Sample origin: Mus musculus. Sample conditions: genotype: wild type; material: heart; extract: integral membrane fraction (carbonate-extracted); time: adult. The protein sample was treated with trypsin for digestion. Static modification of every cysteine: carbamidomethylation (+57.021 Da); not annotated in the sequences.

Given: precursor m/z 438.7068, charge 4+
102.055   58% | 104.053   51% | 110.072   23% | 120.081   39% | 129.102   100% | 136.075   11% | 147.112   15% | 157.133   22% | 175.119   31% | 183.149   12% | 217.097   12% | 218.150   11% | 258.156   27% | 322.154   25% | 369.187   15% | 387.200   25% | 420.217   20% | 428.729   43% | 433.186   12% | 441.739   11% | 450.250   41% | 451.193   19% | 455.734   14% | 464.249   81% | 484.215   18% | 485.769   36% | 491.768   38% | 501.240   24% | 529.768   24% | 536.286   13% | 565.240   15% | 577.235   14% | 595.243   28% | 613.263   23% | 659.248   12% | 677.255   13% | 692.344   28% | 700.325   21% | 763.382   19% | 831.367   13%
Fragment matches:
175.119	y1
322.154	y2
451.193	y3
565.240	y4
428.729	b7²⁺
464.249	b8²⁺
529.768	b9²⁺
258.156	y2-CH4SO
387.200	y3-CH4SO
433.186	y3-H2O
217.097	y3-H2O²⁺
501.240	y4-CH4SO
677.255	y5-NH3
420.217	b7-NH3²⁺
455.734	b8-NH3²⁺
102.055	imm(E)
104.053	imm(M)
Leading candidate: KVEEVRDAMENEM[Oxidation]R [almost certain, 99%]
Molecular formula: C69H118N22O27S2
Calculated mass: 1750.7978 Da
Mass error: +0.2 ppm
Bonds covered: 7 of 13
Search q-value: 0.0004
Source protein: MICOS complex subunit Mic60 (Immt, Q8CAQ8)
Residues: 466-479
Protein's organism: Mus musculus
Precursor neutral mass: 1750.798 Da